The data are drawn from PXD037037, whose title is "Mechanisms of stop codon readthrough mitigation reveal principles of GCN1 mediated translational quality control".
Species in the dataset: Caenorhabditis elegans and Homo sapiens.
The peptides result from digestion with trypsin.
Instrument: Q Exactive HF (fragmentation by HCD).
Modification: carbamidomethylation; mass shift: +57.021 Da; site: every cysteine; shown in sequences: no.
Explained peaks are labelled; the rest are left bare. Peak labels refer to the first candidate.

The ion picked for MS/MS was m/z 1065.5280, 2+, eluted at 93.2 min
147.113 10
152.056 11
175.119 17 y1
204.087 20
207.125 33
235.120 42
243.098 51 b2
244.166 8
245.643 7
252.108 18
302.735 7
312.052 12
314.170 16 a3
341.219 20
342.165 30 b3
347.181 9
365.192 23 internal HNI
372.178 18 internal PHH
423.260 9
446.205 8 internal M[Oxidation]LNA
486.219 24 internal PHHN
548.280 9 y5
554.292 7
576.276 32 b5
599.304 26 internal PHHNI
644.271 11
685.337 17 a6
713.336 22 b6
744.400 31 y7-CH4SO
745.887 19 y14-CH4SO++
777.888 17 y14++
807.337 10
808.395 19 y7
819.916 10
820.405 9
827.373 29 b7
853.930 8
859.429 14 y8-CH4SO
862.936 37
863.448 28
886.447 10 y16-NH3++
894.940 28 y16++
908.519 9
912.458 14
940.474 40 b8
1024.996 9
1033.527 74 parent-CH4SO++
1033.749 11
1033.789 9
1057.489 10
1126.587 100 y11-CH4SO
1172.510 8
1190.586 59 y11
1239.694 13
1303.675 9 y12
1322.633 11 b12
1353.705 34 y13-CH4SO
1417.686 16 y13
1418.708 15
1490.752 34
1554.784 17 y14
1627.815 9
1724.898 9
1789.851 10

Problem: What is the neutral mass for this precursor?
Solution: First m/z − 1.00728, then × 2: 2129.041 Da.

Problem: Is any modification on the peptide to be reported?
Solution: Yes: acetylation on the N-terminus and oxidation on M13.

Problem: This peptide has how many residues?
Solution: 19 residues long.

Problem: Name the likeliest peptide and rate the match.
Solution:
* [Acetyl]-AEVPHHNIPAVDM[Oxidation]LNATSR - 99%

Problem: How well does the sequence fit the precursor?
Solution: Calculated m/z 1065.5235 implies an error of +4.3 ppm.

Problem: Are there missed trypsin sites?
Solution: Count: 0.